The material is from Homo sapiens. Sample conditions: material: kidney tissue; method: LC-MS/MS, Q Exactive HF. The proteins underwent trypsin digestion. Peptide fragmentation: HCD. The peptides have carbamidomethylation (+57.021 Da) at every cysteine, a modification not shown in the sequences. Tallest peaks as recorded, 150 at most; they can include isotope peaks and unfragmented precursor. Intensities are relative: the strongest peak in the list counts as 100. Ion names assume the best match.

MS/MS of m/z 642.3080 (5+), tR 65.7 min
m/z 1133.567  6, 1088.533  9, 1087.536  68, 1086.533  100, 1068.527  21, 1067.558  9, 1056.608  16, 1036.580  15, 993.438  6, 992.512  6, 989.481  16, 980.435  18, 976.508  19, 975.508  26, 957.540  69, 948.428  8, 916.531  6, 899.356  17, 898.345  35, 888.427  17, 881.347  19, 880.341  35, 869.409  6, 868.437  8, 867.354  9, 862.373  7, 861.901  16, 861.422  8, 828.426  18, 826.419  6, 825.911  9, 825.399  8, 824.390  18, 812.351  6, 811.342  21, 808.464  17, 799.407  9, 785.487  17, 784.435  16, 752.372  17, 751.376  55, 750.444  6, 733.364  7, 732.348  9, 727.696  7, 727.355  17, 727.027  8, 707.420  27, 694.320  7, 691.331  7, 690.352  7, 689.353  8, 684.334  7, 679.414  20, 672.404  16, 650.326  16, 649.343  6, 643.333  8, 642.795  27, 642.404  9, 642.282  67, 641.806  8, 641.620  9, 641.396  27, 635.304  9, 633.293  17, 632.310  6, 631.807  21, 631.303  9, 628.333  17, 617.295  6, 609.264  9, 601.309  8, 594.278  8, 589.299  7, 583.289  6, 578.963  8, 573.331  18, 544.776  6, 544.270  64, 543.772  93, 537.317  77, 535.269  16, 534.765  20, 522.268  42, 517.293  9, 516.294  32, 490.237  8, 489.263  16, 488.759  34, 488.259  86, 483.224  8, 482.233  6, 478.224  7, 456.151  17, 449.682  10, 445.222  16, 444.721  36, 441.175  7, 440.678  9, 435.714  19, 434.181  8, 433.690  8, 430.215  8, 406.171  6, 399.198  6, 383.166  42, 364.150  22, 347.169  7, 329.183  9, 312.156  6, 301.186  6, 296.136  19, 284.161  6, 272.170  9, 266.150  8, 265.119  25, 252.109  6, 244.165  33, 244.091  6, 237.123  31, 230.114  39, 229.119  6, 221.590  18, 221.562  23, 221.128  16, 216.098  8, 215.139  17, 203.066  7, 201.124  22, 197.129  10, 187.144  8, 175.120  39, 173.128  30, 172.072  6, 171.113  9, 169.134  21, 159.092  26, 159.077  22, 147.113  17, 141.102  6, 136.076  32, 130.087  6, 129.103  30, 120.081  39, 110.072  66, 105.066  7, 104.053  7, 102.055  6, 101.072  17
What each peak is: 175.12 -> y1 +R | 522.27 -> y4 +PSY | 650.33 -> y5 +Q | 751.38 -> y6 +T | 888.43 -> y7 +H | 444.72 -> y7++ | 989.48 -> y8 +T | 1086.53 -> y9 +P | 543.77 -> y9++ | 799.41 -> y14++ | 578.96 -> y15+++ +H | 159.08 -> b2 +GT | 296.14 -> b3 +H | 383.17 -> b4 +S | 609.26 -> b6 +PE | 449.68 -> b9++ +SDS | 862.37 -> b15++ | 733.36 -> y6-H2O | 435.71 -> y7-H2O++ | 1068.53 -> y9-H2O | 534.77 -> y9-H2O++ | 880.34 -> b9-H2O | 440.68 -> b9-H2O++ | 993.44 -> b10-H2O | 172.07 -> NG internal | 173.13 -> SI-CO internal | 201.12 -> SI internal | 203.07 -> SD internal | 230.11 -> TQ internal | 252.11 -> HN internal | 329.18 -> SIQ internal | 399.20 -> NGNL internal | 101.07 -> imm. Q | 102.06 -> imm. E | 110.07 -> imm. H | 120.08 -> imm. F | 136.08 -> imm. Y | 159.09 -> imm. W | 445.22 -> y7++ iso1 | 535.27 -> y9-H2O++ iso1 | 544.27 -> y9++ iso1 | 544.78 -> y9++ iso2 | 881.35 -> b9-H2O iso1 | 1087.54 -> y9 iso1 | 1088.53 -> y9 iso2
Interpretation: GTHSPESDSIQWFHNGNLIPTHTQPSYR picked at isotope +1 0.90
Mods: none
Elemental formula: C141H204N42O45
Theoretical neutral mass: 3205.4966 Da
Matched intensity: 42%
Bonds covered: 15 of 27
Measured neutral mass: 3206.504 Da (M+1 peak)
Residues whose order the peaks leave open: G1-T2, P5-E6, S7-S9, I10-F13, G16-I19, P25-Y27